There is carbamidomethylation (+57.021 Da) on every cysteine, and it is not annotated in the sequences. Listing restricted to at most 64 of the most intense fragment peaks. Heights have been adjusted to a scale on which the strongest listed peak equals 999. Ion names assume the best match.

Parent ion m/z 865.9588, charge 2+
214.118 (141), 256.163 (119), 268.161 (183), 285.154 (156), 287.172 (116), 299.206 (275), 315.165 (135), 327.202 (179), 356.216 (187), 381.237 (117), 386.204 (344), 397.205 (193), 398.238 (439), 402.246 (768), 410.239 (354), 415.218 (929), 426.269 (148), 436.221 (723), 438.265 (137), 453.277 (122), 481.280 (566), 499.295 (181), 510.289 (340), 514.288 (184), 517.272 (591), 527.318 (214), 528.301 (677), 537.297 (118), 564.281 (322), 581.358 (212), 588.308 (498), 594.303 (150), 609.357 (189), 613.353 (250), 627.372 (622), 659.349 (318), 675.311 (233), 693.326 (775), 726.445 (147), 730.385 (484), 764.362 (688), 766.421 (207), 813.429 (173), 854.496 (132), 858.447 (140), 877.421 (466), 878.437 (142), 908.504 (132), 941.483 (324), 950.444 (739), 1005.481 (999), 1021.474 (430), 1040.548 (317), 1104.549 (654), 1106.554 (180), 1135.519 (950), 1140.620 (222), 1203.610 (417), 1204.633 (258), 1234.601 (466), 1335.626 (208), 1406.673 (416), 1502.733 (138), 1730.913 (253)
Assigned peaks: 402.246 y4+, 517.272 y5+, 588.308 y6+, 659.349 y7+, 730.385 y8+, 877.421 y9+, 1005.481 y10+, 1104.549 y11+, 1203.610 y12+, 415.218 b4+, 528.301 b5+, 627.372 b6+, 726.445 b7+, 854.496 b8+, 941.483 y10-CH4SO+, 1040.548 y11-CH4SO+, 268.161 b3-H2O+, 397.205 b4-H2O+, 510.289 b5-H2O+, 609.357 b6-H2O+, 1730.913 parent+, 214.118 int(AAA), 327.202 int(VVQ), 356.216 int(IEI)
Candidate: TAIEIVVQM(ox)AAAN(deam)GIGR, 0.98
Modified residues: oxidation on M9 and deamidation on N13
Theoretical neutral mass: 1729.9033 Da
Explained intensity: 46%
Bonds covered: 10 of 16
Protein match: Phosphoglucomutase-like protein 5 (PGM5, Q15124)
Residues the ladder does not order: T1-E4, G14-R17

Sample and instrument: This one is from Homo sapiens. The proteins underwent trypsin digestion. MS/MS acquired on timsTOF Pro. Fragments with a clear isotope pattern were recalculated as singly charged ions.